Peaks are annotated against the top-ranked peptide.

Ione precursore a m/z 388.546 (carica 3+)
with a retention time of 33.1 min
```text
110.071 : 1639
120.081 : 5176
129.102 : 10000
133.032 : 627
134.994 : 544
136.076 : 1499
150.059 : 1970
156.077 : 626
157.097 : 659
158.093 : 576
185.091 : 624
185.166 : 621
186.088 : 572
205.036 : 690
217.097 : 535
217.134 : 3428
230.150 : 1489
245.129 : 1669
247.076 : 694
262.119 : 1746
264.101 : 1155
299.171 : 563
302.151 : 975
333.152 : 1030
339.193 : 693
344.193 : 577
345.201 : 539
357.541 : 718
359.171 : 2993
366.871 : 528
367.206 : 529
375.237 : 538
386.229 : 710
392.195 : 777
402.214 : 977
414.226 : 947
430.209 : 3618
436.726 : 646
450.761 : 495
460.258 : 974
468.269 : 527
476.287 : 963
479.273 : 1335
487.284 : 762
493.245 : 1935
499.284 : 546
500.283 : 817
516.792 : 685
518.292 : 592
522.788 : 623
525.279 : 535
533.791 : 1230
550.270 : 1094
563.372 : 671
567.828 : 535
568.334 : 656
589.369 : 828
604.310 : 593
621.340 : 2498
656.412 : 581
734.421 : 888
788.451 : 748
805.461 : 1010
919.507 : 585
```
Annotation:
y1 150.059
y2 264.101
y3 392.195
y4 493.245
y5 621.340
y6 734.421
y7 805.461
y8 919.507
y8²⁺ 460.258
y9²⁺ 533.791
b2 245.129
b3 359.171
b4 430.209
y2-NH3 247.076
y5-NH3 604.310
b5-H2O 525.279
b9-NH3²⁺ 499.284
a2 217.134
a4 402.214
int NA-CO 158.093
int NA 186.088
int KT 230.150
int FN 262.119
int NAL 299.171
int TKN 344.193
imm(F) 120.081
Match: PFNALKTKNM
Confidence: 0.99
Mods: none | Calculated monoisotopic mass: 1162.6169 Da | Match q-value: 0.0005 | Species: Homo sapiens | Observed mass: 1162.616 Da | Order not fixed by the main ion series: none

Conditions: The study covers Escherichia coli and Homo sapiens. Prep note: protease digestion skipped. For these measurements the instrument was Orbitrap Exploris 480 and fragmentation was done by HCD.